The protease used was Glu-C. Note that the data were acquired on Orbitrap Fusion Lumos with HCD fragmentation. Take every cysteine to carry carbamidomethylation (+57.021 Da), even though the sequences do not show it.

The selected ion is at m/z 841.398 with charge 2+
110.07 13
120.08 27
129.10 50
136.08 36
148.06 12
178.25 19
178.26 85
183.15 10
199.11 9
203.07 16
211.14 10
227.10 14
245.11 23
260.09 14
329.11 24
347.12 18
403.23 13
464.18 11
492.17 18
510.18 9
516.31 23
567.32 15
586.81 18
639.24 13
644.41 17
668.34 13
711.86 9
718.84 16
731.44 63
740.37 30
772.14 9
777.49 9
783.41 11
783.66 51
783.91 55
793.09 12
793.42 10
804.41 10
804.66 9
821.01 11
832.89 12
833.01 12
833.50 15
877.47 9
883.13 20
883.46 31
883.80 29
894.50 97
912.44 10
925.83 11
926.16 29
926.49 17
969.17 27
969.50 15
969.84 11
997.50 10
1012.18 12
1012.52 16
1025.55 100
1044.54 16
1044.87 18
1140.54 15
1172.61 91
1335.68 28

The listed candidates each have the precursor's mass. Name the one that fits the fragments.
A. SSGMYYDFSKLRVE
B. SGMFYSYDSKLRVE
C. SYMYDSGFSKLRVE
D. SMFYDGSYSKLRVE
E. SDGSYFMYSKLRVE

Answer: E
Matched b and y ions stand at 5 for A, 5 for B, 5 for C, 6 for D and 17 for E.

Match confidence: near certain
Matched peaks:
120.08: imm(F)
136.08: imm(Y)
148.06: y1
203.07: b2
260.09: b3
329.11: b4-H2O
347.12: b4
403.23: y3
492.17: b5-H2O
510.18: b5
516.31: y4
586.81: y9²⁺
639.24: b6-H2O
644.41: y5
668.34: y10²⁺
711.86: y11²⁺
731.44: y6
740.37: y12²⁺
877.47: y7-NH3
894.50: y7
1025.55: y8
1172.61: y9
1335.68: y10